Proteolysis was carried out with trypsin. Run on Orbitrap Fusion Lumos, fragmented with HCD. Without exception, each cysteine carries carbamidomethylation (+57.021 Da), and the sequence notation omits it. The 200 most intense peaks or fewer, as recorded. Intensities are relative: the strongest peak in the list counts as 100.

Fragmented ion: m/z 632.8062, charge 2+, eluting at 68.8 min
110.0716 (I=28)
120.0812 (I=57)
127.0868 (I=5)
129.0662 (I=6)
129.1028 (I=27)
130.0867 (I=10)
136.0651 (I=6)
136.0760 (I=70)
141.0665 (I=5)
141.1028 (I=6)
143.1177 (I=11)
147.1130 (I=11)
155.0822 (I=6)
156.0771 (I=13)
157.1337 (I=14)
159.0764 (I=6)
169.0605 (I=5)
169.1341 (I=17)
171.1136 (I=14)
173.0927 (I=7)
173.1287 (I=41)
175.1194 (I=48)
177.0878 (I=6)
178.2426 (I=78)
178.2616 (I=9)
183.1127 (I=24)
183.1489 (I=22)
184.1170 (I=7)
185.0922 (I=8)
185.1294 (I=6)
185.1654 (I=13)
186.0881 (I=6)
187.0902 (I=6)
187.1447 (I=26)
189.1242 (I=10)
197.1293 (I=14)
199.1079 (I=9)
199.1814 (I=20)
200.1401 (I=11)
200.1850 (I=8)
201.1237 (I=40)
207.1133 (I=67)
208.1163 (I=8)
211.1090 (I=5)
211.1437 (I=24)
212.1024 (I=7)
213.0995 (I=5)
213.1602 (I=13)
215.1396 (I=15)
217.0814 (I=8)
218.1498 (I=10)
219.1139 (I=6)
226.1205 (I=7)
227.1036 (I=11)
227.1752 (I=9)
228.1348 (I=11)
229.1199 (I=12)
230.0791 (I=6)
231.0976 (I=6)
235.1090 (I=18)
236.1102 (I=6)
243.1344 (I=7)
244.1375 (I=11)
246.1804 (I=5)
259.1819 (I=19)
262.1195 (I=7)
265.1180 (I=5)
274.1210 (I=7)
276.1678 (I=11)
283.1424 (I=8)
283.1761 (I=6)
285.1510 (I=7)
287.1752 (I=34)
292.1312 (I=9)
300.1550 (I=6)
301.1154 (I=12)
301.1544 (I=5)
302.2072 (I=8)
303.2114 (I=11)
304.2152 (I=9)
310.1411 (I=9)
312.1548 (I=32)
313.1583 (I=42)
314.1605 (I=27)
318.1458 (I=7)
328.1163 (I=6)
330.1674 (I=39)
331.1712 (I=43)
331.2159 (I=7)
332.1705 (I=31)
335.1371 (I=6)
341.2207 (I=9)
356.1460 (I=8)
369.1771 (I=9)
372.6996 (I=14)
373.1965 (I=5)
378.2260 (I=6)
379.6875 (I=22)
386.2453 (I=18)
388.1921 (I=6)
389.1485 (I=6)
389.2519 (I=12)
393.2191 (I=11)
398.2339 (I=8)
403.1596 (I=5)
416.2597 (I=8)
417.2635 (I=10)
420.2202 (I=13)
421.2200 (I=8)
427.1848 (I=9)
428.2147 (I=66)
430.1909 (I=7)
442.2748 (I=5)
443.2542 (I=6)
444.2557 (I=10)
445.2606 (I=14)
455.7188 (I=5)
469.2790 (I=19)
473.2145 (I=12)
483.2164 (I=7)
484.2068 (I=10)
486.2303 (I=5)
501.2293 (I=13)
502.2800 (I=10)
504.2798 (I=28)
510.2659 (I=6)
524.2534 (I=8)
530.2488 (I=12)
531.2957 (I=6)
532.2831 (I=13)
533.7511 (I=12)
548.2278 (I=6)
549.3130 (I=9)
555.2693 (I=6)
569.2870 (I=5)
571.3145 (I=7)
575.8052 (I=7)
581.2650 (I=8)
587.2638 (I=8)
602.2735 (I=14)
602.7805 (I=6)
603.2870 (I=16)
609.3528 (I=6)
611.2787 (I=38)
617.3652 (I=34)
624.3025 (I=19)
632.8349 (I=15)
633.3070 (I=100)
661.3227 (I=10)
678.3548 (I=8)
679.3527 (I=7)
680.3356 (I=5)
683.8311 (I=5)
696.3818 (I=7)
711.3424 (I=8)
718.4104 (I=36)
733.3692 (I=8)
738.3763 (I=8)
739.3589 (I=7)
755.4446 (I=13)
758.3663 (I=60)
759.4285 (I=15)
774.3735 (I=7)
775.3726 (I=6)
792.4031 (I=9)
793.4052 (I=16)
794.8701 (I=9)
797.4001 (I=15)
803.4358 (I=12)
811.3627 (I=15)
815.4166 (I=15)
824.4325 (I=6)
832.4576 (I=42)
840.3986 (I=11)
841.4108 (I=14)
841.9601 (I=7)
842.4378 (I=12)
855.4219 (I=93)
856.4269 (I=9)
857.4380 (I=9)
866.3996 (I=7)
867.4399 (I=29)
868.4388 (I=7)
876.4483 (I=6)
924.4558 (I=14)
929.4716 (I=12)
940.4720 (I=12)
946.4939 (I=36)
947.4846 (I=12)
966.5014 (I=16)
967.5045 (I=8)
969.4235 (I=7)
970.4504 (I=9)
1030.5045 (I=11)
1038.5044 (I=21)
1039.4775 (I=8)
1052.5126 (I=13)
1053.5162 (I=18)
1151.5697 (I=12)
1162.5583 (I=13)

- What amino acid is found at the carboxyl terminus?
  Lysine (K).

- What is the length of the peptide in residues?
  11 residues in total.

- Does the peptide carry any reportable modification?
  Yes. Modification(s): oxidation on M9.

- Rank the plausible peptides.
    SFYGNFGVM(ox)VK (99%)

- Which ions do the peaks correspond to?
  immonium F = 120.0812 | y1-H2O = 129.1028 | y1-NH3 = 130.0867 | immonium Y = 136.0760 | y1 = 147.1130 | a2 = 207.1133 | a2 isotope = 208.1163 | b2 = 235.1090 | b2 isotope = 236.1102 | y2 = 246.1804 | y3 = 393.2191 | y5-NH3 = 532.2831 | y5 = 549.3130 | prec-NH3++ = 624.3025 | y6 = 696.3818 | y7-NH3 = 793.4052 | y8 = 867.4399 | y8 isotope = 868.4388 | y9-CH4SO = 966.5014 | y9-CH4SO isotope = 967.5045 | y9 = 1030.5045
Probably co-isolated: DGFNNTLDITR, charge 2, m/z 633.31; its peaks: y1 = 175.1194 | y2 = 276.1678 | y3 = 389.2519 | y4 = 504.2798 | y5 = 617.3652 | y6 = 718.4104 | y7 = 832.4576 | y8 = 946.4939